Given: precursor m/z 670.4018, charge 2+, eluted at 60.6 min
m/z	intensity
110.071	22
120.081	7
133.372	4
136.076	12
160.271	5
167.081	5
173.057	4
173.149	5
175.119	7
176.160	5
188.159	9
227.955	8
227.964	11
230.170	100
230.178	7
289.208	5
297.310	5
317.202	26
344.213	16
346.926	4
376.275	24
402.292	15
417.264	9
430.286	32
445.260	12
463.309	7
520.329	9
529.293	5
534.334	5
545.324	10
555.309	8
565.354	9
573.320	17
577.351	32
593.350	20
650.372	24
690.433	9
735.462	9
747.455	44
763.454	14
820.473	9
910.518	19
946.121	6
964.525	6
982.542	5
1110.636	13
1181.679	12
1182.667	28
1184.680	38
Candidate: (tmt)-SLYGLGGSK(tmt) [almost certain, 99%]
Modifications: a TMT 6/10/11-plex tag on the N-terminus and a TMT 6/10/11-plex tag on K9
Calculated mass: 1338.7913 Da
Error: -1.7 ppm
Share of listed intensity explained: 59%
Cleavages seen: 8 of 8
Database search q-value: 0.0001
Residues the ladder does not order: none
Labelled peaks: 136.076 is immonium Y; 230.170 is intact tag; 289.208 is a1+; 317.202 is b1+; 376.275 is y1+; 402.292 is a2+; 430.286 is b2+; 463.309 is y2+; 520.329 is y3+; 565.354 is a3+; 577.351 is y4+; 593.350 is b3+; 650.372 is b4+; 690.433 is y5+; 735.462 is a5+; 747.455 is y6+; 763.454 is b5+; 820.473 is b6+; 910.518 is y7+; 964.525 is b8+

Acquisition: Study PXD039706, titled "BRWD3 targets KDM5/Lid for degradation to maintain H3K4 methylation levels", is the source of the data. The sample was prepared from Drosophila melanogaster. Digestion enzyme: trypsin. Instrument: Orbitrap Fusion (fragmentation by HCD).